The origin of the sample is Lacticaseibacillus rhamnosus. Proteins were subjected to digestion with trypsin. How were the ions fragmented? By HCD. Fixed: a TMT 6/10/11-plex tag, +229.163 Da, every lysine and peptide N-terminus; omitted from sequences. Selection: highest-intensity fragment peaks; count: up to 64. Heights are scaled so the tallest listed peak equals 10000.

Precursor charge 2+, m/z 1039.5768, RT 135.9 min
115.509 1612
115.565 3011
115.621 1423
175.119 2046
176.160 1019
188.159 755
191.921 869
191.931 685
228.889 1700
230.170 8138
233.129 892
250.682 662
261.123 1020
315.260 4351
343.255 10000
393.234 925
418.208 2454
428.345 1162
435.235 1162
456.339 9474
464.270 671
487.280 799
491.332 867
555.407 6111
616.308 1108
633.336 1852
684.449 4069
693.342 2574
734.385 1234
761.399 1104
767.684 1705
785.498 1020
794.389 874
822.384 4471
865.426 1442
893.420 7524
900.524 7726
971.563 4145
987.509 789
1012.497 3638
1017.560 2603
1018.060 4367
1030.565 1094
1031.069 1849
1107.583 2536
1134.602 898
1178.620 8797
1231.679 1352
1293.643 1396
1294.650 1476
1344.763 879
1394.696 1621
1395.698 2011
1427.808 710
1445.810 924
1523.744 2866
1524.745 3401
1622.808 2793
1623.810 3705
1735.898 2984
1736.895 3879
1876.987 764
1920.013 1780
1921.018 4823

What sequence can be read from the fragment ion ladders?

The uncharged mass of the precursor at m/z 1039.5768 (2+) is 2077.139 Da.

For the y series, read from the C-terminus and start from water plus a proton (19.018):
y1 175.119: +156.101 = R
y3 435.235: +260.116 = possibly L/I + M(+15.99), or P + Y
y5 633.336: +198.101 = possibly P + T
y6 734.385: +101.049 = T
y? 1107.583: +373.198 = residues not identified by this step
y? 1178.620: +71.037 = A
y? 1293.643: +115.023 = D
y? 1394.696: +101.053 = T
y? 1523.744: +129.048 = E
y? 1622.808: +99.064 = V
y? 1735.898: +113.090 = L/I
From the final y ion to the whole peptide (MH+): 342.25 = L/I with the terminal +229.16

b ladder from the N-terminus, baseline proton = 1.007:
b1 343.255: +342.248 = L/I with the terminal +229.16
b2 456.339: +113.084 = L/I
b3 555.407: +99.068 = V
b4 684.449: +129.042 = E
b5 785.498: +101.049 = T
b6 900.524: +115.026 = D
b7 971.563: +71.039 = A
b9 1231.679: +260.116 = possibly L/I + M(+15.99), or P + Y
b10 1344.763: +113.084 = L/I
b11 1445.810: +101.047 = T

Together the steps give LLVETDA<260.116>LT<198.101><260.116>R, with each open stretch written as its mass. I and L are not distinguished.

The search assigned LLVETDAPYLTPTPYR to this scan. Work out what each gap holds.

PY weighs 260.116, for the gap of 260.116.
PT weighs 198.100, for the gap of 198.101.
PY weighs 260.116, for the gap of 260.116.
Its calculated mass is 2077.130 Da, and the precursor gives 2077.139.

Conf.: near certain, 99%
Peak annotations: 175.12: y1, 435.24: y3, 633.34: y5, 734.39: y6, 1107.58: y9, 1178.62: y10, 1293.64: y11, 1394.70: y12, 1523.74: y13, 1622.81: y14, 1735.90: y15, 343.26: b1, 456.34: b2, 555.41: b3, 684.45: b4, 785.50: b5, 900.52: b6, 971.56: b7, 1231.68: b9, 1344.76: b10, 1445.81: b11, 418.21: y3-NH3, 616.31: y5-NH3, 1427.81: b11-H2O, 315.26: a1, 428.35: a2, 1030.57: precursor-H2O²⁺, 1031.07: precursor-NH3²⁺, 233.13: internal PY-CO, 261.12: internal PY, 230.17: whole tag, 1294.65: y11 M+1, 1395.70: y12 M+1, 1524.75: y13 M+1, 1623.81: y14 M+1, 1736.90: y15 M+1